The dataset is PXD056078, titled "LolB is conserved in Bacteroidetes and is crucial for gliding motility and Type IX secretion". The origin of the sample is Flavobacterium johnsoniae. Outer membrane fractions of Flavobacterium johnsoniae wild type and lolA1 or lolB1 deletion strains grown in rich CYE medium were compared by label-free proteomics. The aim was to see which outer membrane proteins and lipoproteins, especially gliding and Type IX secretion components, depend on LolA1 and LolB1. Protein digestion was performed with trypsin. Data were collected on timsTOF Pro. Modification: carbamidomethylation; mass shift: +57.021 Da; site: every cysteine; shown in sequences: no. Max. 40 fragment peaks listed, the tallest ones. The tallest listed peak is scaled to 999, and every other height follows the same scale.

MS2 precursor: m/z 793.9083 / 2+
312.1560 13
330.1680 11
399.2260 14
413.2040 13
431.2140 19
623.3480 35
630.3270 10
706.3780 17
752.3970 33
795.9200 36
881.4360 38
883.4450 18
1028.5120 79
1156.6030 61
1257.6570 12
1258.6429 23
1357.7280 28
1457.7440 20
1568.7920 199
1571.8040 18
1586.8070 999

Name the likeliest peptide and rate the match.
ETVTKFEEFLTSR, 99%

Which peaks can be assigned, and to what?
1586.8070 -> precursor; 1028.5120 -> y8; 1156.6030 -> y9; 881.4360 -> y7; 623.3480 -> y5; 752.3970 -> y6; 1457.7440 -> y12; 431.2140 -> b4; 706.3780 -> b6; 413.2040 -> b4-18; 312.1560 -> b3-18; 1257.6570 -> y10; 330.1680 -> b3

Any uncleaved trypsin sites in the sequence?
Count: 1. Location: after K5.

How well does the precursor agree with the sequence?
The mass error is +2.1 ppm, as the calculated m/z is 793.9067.

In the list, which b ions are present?
b3, b4 and b6.

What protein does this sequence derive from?
Small ribosomal subunit protein bS6 (rpsF, A5FE77), residues 21 to 33.